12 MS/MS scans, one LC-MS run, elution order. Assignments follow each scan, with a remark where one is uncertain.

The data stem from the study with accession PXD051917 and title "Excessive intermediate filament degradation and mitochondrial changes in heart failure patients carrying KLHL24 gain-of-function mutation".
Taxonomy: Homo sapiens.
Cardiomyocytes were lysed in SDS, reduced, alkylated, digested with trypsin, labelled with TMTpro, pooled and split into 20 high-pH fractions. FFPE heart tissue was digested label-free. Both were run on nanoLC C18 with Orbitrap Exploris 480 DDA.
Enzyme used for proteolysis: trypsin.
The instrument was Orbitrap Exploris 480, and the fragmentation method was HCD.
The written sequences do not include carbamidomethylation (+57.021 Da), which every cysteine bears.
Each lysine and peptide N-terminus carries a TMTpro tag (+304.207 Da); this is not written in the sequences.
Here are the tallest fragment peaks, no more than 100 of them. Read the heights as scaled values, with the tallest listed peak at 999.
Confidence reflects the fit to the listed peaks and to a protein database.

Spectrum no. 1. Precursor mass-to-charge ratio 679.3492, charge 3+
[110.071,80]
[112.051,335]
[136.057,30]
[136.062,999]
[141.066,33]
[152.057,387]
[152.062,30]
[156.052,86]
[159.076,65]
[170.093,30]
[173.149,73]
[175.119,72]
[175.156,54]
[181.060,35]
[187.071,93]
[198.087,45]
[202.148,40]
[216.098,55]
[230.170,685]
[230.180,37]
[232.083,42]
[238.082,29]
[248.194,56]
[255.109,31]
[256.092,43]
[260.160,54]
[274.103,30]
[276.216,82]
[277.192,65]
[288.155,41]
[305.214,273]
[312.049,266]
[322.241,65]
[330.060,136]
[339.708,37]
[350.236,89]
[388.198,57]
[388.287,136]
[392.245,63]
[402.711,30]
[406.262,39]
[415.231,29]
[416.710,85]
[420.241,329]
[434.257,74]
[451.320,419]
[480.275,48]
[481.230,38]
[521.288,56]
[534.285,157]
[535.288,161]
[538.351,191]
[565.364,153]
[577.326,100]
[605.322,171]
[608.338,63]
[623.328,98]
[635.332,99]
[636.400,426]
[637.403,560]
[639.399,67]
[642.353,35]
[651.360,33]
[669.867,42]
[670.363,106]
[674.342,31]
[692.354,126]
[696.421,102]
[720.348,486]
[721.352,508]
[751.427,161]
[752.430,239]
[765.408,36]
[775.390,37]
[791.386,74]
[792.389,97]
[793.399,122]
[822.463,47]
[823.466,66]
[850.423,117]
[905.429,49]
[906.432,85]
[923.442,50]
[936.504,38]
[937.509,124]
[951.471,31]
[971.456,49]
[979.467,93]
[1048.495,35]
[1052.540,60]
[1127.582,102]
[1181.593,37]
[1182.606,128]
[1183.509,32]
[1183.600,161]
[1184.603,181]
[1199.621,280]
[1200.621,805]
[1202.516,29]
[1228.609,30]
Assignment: SEGGGTGESSQGGTSK as its M+2 isotope (confidence 0.99)
Peaks accounted for: 720.348 (y13-17^2), 451.320 (y1), 305.214 (cleaved tag), 538.351 (y2), 1184.603 (y9), 692.354 (b5), 793.399 (b6), 850.423 (b7), 696.421 (y4), 635.332 (b4), 979.467 (b8), 639.399 (y3), 392.245 (b1), 521.288 (b2), 339.708 (y4-18^2), 775.390 (b6-18), 765.408 (a6), 1048.495 (b9-18), 951.471 (a8), 674.342 (b5-18)

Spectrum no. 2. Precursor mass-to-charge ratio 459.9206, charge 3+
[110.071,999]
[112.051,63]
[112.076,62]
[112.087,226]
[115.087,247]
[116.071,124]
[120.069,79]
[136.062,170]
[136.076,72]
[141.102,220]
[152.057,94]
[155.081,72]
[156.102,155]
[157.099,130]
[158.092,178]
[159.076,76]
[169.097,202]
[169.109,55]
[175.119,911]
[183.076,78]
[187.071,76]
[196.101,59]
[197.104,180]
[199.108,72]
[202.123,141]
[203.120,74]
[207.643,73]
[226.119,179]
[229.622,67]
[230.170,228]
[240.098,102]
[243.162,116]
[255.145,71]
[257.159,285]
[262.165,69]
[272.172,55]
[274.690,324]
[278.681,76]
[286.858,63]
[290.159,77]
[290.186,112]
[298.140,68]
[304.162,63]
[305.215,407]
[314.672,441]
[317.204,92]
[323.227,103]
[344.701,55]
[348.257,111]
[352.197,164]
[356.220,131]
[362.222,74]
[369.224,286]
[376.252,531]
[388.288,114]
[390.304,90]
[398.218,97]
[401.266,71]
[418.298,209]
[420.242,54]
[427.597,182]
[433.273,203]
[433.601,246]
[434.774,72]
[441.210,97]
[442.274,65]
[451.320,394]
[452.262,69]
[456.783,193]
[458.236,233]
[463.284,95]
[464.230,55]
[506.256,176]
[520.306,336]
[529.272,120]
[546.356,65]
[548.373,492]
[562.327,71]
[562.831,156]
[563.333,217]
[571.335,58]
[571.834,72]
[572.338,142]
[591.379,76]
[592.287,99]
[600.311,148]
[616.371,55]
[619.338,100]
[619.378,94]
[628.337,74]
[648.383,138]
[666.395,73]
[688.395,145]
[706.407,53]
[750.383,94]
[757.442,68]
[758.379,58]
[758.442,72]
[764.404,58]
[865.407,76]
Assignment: ASGVSAAAPGER as its M+1 isotope (confidence 0.99)
Peaks accounted for: 175.119 (y1), 376.252 (b1), 305.215 (cleaved tag), 520.306 (b3), 458.236 (y4), 112.087 (imm. R-17), 226.119 (internal APG), 158.092 (y1-17), 600.311 (y6), 688.395 (b5-18), 529.272 (y5), 348.257 (a1), 441.210 (y4-17), 463.284 (b2), 619.378 (b4), 591.379 (a4), 229.622 (y4^2), 304.162 (y2), 758.379 (y8), 706.407 (b5)

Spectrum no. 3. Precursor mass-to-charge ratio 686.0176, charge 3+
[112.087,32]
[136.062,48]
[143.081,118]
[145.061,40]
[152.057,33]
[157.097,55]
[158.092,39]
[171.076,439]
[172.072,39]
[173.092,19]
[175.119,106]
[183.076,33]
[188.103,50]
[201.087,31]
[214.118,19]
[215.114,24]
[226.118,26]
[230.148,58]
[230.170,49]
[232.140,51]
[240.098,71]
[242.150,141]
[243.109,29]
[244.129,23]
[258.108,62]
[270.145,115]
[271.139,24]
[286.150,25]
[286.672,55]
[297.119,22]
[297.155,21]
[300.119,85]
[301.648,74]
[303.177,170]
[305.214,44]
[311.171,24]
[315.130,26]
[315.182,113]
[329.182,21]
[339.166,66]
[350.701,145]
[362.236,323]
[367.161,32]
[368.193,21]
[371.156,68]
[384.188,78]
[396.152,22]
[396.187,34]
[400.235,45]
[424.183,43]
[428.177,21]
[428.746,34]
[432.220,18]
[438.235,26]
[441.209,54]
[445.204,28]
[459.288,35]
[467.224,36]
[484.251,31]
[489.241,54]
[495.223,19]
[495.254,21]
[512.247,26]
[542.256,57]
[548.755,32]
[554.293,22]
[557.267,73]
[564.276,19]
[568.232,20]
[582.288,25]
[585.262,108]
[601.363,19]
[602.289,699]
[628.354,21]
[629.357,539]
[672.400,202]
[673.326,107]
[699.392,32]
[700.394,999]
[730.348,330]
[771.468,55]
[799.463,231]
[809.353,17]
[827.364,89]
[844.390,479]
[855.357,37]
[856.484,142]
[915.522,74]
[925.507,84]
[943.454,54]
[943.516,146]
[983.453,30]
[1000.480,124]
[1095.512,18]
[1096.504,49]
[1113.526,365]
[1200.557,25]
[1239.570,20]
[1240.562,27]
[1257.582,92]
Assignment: GPP[+15.9949]GAVGSP[+15.9949]GVNGAP[+15.9949]GEAGR (confidence 0.75)
Peaks accounted for: 700.394 (b5), 602.289 (y6), 629.357 (b4), 844.390 (y9), 171.076 (internal P[+15.9949]G), 1113.526 (y12), 730.348 (y8), 362.236 (b1), 799.463 (b6), 672.400 (a5), 303.177 (y3), 943.516 (b8), 856.484 (b7), 1000.480 (y11), 143.081 (internal P[+15.9949]G-28), 270.145 (internal P[+15.9949]GV), 585.262 (y6-17), 673.326 (y7), 175.119 (y1), 1257.582 (y14), 827.364 (y9-17), 300.119 (internal P[+15.9949]GE), 925.507 (b8-18), 384.188 (internal P[+15.9949]GVN), 915.522 (a8), 301.648 (y6^2), 557.267 (y12^2), 240.098 (internal GSP[+15.9949]-18), 371.156 (internal AP[+15.9949]GE), 339.166 (internal PP[+15.9949]GA), 258.108 (internal GSP[+15.9949]), 771.468 (a6), 157.097 (internal VG), 489.241 (y5), 441.209 (internal P[+15.9949]GVNG), 943.454 (y10), 232.140 (y2), 1096.504 (y12-17), 305.214 (cleaved tag), 145.061 (internal GS), 172.072 (internal NG), 158.092 (y1-17), 459.288 (b2), 183.076 (internal SP[+15.9949]-18), 548.755 (y12-17^2), 112.087 (imm. R-17), 201.087 (internal SP[+15.9949]), 983.453 (y11-17), 243.109 (internal NGA), 1240.562 (y14-17), 315.130 (internal GSP[+15.9949]G), 226.118 (internal VGS-18), 438.235 (internal PP[+15.9949]GAV), 512.247 (internal P[+15.9949]GVNGA), 1200.557 (y13), 286.150 (y3-17), 271.139 (internal GVN), 215.114 (y2-17), 244.129 (internal VGS), 428.177 (internal P[+15.9949]GEAG), 495.254 (internal PP[+15.9949]GAVG), 1239.570 (y14-18), 214.118 (internal VN), 601.363 (a4), 173.092 (internal SP[+15.9949]-28), 1095.512 (y12-18), 432.220 (y4)

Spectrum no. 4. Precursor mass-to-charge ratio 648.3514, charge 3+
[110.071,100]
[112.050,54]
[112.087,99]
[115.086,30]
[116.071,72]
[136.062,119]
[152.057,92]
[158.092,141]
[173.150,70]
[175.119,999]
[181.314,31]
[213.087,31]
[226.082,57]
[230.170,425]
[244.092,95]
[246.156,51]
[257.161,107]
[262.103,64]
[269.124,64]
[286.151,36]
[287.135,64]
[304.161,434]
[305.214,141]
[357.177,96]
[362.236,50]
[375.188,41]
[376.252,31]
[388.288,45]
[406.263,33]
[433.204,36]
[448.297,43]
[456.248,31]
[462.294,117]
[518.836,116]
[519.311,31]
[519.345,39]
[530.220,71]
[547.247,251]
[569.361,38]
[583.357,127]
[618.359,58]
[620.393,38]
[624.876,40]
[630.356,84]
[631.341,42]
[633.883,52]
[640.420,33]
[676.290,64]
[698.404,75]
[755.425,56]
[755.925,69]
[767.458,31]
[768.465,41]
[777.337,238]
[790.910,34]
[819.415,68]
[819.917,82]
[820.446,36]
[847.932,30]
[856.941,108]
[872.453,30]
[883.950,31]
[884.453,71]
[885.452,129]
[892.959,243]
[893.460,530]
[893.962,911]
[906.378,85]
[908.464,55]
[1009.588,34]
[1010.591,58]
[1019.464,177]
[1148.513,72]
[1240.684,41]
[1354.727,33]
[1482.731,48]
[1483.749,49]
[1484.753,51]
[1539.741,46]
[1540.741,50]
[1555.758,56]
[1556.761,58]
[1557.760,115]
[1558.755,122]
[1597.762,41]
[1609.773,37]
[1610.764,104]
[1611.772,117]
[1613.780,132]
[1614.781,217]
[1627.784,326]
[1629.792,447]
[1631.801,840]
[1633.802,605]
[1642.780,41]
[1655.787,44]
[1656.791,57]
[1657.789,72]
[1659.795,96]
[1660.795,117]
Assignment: GKELETENEER as its M+1 isotope (confidence 0.99)
Peaks accounted for: 175.119 (y1), 304.161 (y2), 547.247 (y4), 777.337 (y6), 1019.464 (y8), 158.092 (y1-17), 305.214 (cleaved tag), 583.357 (b5^2), 462.294 (b3^2), 518.836 (b4^2), 112.087 (imm. R-17), 906.378 (y7), 698.404 (b7^2), 1148.513 (y9), 530.220 (y4-17), 755.925 (b8^2 M+1), 676.290 (y5), 287.135 (y2-17), 755.425 (b8^2), 633.883 (b6^2), 362.236 (b1), 624.876 (b6-18^2), 433.204 (y3), 286.151 (y2-18), 790.910 (y10^2)

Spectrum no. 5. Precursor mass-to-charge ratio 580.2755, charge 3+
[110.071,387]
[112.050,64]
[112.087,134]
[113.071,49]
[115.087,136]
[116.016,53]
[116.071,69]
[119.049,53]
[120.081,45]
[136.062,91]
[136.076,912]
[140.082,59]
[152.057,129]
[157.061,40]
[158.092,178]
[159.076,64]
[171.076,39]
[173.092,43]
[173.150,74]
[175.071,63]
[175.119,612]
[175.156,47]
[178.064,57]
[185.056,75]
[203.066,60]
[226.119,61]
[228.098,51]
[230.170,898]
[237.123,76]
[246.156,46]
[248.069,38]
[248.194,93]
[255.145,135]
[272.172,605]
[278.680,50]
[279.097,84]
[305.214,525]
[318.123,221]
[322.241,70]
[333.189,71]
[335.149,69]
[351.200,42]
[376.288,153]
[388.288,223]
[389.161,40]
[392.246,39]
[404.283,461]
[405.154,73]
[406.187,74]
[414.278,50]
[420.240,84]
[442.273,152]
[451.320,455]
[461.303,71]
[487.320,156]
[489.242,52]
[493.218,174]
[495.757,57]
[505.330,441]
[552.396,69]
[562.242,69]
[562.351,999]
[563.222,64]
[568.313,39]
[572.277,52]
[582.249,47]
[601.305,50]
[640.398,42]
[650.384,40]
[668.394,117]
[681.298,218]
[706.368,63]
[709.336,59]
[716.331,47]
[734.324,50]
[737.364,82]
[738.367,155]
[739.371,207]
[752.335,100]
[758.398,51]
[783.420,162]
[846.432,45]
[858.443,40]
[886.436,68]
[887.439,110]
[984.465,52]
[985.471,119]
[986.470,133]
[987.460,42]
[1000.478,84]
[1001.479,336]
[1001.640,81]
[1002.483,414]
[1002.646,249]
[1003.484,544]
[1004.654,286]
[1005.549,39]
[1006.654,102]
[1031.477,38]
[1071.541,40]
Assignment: VTYDSDATSSACR as its M+2 isotope (confidence 0.99)
Peaks accounted for: 136.076 (imm. Y), 175.119 (y1), 305.214 (cleaved tag), 404.283 (b1), 505.330 (b2), 318.123 (y2-17), 681.298 (y6), 158.092 (y1-17), 493.218 (y4), 783.420 (b4), 487.320 (b2-18), 376.288 (a1), 112.087 (imm. R-17), 986.470 (b6 M+1), 985.471 (b6), 668.394 (b3), 752.335 (y7), 406.187 (y3), 335.149 (y2), 562.242 (y5-18), 563.222 (y5-17), 734.324 (y7-18), 640.398 (a3), 650.384 (b3-18), 389.161 (y3-17)

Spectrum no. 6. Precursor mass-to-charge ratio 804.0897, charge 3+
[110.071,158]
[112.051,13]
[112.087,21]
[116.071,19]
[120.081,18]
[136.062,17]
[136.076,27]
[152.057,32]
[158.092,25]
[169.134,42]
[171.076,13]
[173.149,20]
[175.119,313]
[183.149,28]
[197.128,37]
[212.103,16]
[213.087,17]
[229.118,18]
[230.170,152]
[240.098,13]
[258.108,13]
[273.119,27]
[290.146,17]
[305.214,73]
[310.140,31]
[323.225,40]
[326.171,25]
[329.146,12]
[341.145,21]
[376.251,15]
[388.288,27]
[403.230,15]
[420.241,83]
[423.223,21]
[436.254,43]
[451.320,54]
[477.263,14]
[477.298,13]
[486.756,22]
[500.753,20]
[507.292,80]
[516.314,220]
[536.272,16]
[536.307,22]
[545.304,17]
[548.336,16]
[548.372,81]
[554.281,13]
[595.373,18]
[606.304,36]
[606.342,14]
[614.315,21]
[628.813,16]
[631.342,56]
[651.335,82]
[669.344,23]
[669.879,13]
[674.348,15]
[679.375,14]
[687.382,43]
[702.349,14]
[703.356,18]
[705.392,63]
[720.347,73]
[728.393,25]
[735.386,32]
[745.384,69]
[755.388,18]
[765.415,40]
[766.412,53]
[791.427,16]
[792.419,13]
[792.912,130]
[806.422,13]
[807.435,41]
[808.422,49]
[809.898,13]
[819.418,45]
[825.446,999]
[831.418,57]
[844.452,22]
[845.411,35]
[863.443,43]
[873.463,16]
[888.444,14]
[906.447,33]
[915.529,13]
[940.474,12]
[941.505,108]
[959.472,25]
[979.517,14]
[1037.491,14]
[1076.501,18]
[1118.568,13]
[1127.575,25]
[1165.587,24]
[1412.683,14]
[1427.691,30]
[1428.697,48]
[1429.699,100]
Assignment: DGENVSMKDPPDLLDR as its M+1 isotope (confidence 0.99)
Peaks accounted for: 825.446 (y7), 175.119 (y1), 516.314 (y4), 792.912 (b9^2), 420.241 (b1), 651.335 (internal PPDLLD), 720.347 (b4), 305.214 (cleaved tag), 631.342 (y5), 766.412 (internal SMKD), 808.422 (y7-17), 819.418 (b5), 807.435 (y7-18), 606.304 (b3), 906.447 (b6), 310.140 (internal DPP), 273.119 (y2-17), 728.393 (y6), 326.171 (internal PDL), 158.092 (y1-17), 536.307 (internal PPDLL), 614.315 (y5-17), 423.223 (internal PPDL), 112.087 (imm. R-17), 229.118 (internal DL), 213.087 (internal DP), 290.146 (y2), 548.336 (internal KD), 403.230 (y3), 679.375 (internal MKD), 888.444 (b6-18), 477.263 (b2), 1037.491 (b7), 554.281 (internal PDLLD), 940.474 (y8)

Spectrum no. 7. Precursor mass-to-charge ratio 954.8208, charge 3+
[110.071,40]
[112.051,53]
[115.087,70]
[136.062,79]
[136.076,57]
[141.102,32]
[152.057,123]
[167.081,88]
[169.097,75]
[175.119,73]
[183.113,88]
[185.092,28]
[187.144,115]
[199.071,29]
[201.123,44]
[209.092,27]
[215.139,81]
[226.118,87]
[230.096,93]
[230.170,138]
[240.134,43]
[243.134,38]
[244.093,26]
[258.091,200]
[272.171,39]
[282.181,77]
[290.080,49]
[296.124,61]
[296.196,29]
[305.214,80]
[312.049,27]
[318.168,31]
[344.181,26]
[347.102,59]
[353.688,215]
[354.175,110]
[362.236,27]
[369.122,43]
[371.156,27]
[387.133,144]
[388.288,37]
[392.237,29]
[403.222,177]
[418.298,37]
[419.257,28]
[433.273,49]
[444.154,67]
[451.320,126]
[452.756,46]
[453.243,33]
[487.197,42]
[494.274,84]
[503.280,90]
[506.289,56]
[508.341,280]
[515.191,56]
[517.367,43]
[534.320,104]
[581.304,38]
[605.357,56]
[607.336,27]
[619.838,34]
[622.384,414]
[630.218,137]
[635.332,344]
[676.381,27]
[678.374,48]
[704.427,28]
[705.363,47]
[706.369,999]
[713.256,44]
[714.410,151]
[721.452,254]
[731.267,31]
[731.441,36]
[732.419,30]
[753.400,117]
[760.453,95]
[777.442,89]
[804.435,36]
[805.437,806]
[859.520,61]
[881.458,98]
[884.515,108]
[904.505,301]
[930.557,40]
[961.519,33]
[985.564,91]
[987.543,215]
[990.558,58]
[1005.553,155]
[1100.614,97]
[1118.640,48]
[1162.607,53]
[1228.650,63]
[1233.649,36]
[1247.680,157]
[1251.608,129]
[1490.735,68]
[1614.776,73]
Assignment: GGSEAVVTLEPCEGADTYVNGK as its M+1 isotope (confidence 0.99)
Peaks accounted for: 706.369 (b5), 805.437 (b6), 622.384 (y3), 635.332 (b4), 904.505 (b7), 508.341 (y2), 721.452 (y4), 987.543 (b8-18), 258.091 (internal PC), 1247.680 (b10), 1005.553 (b8), 387.133 (internal EPC), 630.218 (internal PCEGAD), 451.320 (y1), 187.144 (internal TL-28), 884.515 (y5), 230.096 (internal PC-28), 985.564 (y6), 777.442 (a6), 183.113 (internal VT-18), 215.139 (internal TL), 305.214 (cleaved tag), 1614.776 (y12), 444.154 (internal PCEG), 1228.650 (y9), 347.102 (internal CEG), 136.076 (imm. Y), 515.191 (internal PCEGA), 506.289 (b3), 605.357 (y3-17), 290.080 (internal CE), 1118.640 (b9), 678.374 (a5), 201.123 (internal VT), 369.122 (internal EPC-18), 243.134 (internal LE), 419.257 (b2), 704.427 (y4-17), 362.236 (b1), 607.336 (a4), 244.093 (internal GAD), 344.181 (internal TLE)

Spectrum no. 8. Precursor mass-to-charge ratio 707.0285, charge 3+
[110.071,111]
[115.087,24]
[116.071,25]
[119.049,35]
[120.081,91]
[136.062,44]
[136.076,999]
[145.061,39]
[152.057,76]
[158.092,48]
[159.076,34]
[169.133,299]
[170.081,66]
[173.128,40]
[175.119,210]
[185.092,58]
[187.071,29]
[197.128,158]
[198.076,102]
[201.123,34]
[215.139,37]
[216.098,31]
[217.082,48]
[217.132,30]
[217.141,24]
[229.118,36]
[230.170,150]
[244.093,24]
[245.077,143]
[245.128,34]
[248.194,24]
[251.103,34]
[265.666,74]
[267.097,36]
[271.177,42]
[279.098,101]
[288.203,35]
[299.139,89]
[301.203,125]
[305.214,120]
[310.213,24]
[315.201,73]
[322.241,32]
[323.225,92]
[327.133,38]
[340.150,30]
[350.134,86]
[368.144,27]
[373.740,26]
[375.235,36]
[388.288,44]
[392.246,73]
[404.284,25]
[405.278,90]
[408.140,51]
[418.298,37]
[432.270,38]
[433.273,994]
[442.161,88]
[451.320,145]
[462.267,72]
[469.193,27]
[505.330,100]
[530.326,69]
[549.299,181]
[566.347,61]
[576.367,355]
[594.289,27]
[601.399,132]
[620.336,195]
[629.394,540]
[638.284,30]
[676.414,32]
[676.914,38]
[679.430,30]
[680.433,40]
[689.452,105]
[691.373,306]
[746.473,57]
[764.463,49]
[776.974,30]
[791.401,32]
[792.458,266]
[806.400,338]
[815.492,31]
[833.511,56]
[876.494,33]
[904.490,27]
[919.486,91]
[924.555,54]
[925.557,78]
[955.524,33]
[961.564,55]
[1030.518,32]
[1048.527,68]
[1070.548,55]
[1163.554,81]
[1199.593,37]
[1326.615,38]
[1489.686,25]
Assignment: QPVYYDELDAASSSLR as its M+1 isotope (confidence 0.99)
Peaks accounted for: 136.076 (imm. Y), 433.273 (b1), 629.394 (b3), 806.400 (y8), 691.373 (y7), 169.133 (internal PV-28), 792.458 (b4), 175.119 (y1), 620.336 (y6), 549.299 (y5), 197.128 (internal PV), 245.077 (internal DE), 601.399 (a3), 305.214 (cleaved tag), 279.098 (internal YD), 919.486 (y9), 405.278 (a1), 299.139 (internal YY-28), 442.161 (internal YYD), 1163.554 (y11), 462.267 (y4), 530.326 (b2), 1048.527 (y10), 1070.548 (b6), 408.140 (internal YDE), 764.463 (a4), 158.092 (y1-17), 217.082 (internal DE-28), 271.177 (y2-17), 173.128 (internal SL-28), 1326.615 (y12), 327.133 (internal YY), 1199.593 (b7), 229.118 (internal LD), 375.235 (y3), 288.203 (y2), 159.076 (internal AS), 251.103 (internal YD-28), 201.123 (internal SL), 955.524 (b5), 1030.518 (y10-18), 638.284 (internal PVYYD), 187.071 (internal DA), 1489.686 (y13)

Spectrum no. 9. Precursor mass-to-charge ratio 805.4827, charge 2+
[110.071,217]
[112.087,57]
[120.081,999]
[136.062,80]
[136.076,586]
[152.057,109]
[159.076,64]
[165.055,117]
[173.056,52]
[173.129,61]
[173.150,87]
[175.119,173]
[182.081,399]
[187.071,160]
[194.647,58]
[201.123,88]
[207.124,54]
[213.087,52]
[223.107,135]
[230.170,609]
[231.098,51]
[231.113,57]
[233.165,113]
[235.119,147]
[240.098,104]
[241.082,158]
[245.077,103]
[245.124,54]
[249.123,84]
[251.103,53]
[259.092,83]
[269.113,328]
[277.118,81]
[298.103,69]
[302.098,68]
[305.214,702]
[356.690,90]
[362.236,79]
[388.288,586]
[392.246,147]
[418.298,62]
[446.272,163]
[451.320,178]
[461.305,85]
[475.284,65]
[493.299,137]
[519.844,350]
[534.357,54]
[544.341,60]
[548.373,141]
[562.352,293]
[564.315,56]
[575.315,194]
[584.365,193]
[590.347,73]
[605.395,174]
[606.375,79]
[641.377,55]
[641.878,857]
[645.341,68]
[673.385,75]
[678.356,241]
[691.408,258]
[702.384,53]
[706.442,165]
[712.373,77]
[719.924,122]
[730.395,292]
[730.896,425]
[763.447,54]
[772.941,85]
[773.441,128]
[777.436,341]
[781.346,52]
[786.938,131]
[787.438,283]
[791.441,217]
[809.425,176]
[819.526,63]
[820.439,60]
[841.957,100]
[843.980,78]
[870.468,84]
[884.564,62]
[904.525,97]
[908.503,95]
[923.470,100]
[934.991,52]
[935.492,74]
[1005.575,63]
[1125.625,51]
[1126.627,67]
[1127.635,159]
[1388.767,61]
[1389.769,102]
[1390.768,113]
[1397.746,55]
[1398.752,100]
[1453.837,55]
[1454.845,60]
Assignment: GMANLLTGPK (confidence 0.90)
Peaks accounted for: 305.214 (cleaved tag), 678.356 (b4), 791.441 (b5), 451.320 (y1), 605.395 (y3), 706.442 (y4), 548.373 (y2), 904.525 (b6), 362.236 (b1), 1005.575 (b7), 819.526 (y5), 564.315 (b3), 763.447 (a5)

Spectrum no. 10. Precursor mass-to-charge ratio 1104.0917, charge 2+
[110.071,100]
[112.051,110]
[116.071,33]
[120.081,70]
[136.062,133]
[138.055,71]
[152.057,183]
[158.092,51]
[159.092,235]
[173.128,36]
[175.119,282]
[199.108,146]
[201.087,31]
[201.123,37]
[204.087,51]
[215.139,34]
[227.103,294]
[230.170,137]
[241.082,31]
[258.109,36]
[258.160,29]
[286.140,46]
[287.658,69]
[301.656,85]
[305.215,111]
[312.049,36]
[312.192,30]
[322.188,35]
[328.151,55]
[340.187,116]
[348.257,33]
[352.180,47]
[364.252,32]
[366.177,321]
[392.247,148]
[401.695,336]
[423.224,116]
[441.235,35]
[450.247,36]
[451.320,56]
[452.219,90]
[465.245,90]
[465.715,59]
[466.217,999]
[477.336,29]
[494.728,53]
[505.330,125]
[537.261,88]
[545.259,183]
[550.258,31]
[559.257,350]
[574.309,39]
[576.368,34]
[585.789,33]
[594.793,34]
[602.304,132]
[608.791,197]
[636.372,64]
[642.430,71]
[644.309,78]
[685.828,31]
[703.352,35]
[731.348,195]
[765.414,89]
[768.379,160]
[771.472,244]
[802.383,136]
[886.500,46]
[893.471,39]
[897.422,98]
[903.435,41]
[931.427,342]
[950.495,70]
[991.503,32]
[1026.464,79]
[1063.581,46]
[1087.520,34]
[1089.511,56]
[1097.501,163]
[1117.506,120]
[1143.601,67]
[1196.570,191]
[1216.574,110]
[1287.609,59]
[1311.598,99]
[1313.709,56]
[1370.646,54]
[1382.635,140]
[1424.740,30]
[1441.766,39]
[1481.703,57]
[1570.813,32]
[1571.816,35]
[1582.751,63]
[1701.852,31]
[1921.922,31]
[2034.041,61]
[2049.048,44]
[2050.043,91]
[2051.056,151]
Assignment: SLMEQGIQEDEQLLLR as its M+1 isotope (confidence 0.99)
Peaks accounted for: 175.119 (y1), 771.472 (y6), 392.247 (b1), 505.330 (b2), 305.215 (cleaved tag), 765.414 (b4), 642.430 (y5), 950.495 (b6), 1143.601 (y9), 636.372 (b3), 1313.709 (y11), 158.092 (y1-17), 886.500 (y7), 1063.581 (b7), 1441.766 (y12), 893.471 (b5), 1571.816 (y13 M+1), 364.252 (a1), 1570.813 (y13), 1701.852 (y14), 1424.740 (y12-17), 477.336 (a2)

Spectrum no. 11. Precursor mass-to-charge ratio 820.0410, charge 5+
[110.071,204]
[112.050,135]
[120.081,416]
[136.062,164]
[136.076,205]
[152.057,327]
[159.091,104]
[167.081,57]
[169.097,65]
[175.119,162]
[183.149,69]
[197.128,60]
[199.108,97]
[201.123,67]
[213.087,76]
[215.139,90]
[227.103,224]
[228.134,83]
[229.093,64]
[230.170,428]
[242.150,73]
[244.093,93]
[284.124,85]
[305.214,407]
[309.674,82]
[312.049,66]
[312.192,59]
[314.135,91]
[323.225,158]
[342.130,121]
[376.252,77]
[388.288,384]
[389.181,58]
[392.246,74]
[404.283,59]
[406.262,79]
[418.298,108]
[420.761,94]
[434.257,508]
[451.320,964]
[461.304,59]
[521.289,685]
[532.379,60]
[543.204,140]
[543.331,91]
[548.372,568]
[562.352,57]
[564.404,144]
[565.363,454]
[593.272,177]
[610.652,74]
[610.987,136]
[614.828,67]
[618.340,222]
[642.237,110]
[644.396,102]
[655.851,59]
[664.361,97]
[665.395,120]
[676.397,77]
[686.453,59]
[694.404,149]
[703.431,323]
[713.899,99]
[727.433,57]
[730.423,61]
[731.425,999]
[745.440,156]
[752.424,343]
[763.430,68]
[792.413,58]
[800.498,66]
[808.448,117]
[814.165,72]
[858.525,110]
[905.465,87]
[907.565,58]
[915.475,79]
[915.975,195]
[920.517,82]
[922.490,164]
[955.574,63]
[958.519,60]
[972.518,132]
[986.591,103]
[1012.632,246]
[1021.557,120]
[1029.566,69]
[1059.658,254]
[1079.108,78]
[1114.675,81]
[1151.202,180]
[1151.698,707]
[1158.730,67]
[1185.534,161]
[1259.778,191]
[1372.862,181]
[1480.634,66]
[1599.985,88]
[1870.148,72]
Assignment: SEPIPESNDGPVKVVVAENFDEIVNNENK as its M+1 isotope (confidence 0.90)
Peaks accounted for: 731.425 (b4), 451.320 (y1), 521.289 (b2), 565.363 (y2), 120.081 (imm. F), 305.214 (cleaved tag), 703.431 (a4), 618.340 (b3), 922.490 (y5), 694.404 (y3), 543.204 (internal PESND), 1021.557 (y6), 808.448 (y4), 314.135 (internal PES), 905.465 (y5-17), 1079.108 (b15^2), 676.397 (y3-18), 392.246 (b1), 1029.566 (b14^2), 686.453 (internal GPVK)

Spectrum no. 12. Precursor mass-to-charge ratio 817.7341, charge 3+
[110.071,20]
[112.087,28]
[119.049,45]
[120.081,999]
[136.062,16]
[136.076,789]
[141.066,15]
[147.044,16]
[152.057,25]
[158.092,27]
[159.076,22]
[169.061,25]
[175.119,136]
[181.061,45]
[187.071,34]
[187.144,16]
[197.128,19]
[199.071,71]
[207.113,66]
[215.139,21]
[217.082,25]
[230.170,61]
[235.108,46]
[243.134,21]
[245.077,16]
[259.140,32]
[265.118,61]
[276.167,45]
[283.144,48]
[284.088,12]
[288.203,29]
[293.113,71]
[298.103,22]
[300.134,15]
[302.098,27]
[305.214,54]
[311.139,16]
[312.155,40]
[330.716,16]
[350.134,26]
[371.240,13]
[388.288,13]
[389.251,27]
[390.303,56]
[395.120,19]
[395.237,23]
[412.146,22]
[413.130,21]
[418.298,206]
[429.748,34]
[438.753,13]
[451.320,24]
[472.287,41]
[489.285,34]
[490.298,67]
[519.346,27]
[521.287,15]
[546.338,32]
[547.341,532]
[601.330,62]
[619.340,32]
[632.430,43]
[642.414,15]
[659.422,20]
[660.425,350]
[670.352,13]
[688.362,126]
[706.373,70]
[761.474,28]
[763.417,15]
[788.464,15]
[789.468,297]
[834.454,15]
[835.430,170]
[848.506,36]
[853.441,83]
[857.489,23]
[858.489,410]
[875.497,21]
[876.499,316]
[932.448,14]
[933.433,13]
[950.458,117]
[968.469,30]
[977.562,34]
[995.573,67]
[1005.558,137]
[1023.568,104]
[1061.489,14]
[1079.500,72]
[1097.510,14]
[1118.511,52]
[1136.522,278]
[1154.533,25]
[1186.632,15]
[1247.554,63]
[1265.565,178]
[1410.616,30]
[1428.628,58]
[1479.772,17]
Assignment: no confident match